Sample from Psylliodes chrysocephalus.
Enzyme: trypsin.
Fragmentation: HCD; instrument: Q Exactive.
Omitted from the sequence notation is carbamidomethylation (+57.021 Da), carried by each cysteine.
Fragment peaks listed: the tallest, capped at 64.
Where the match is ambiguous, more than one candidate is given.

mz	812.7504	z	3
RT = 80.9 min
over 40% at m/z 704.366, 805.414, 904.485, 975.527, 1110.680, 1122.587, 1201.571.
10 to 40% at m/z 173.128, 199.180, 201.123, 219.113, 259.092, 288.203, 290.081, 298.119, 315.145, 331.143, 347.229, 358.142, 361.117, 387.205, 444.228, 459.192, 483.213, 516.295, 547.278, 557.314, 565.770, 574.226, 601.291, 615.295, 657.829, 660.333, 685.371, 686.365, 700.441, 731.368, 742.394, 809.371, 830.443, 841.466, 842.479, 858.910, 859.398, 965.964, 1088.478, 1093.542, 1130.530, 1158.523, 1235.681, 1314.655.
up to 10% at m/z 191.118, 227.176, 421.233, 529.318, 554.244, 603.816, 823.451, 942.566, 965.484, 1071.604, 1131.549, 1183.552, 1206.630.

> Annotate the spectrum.
y3 +TVK (347.229), y6 +PME (704.366), y7 +T (805.414), y8 +V (904.485), y9 +A (975.527), y10 +F (1122.587), y11 +I (1235.681), b2 +LL (227.176), b3 +C (387.205), b4 +G (444.228), b5 +L (557.314), b7 +GA (685.371), b8 +G (742.394), b9 +V (841.466), b11 +CE (1130.530), b12 +A (1201.571), b13 +I (1314.655), y6-H2O (686.365), b9-H2O (823.451), b12-H2O (1183.552), a2 (199.180), a5 (529.318), int. VT-CO (173.128), int. FA-CO (191.118), int. VT (201.123), int. FA (219.113), int. CE (290.081), int. LCG (331.143), int. PME (358.142), int. CEA (361.117), int. TPME (459.192)

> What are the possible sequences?
* LLCGLGAGVCEAIFAVTPMETVK [very strong]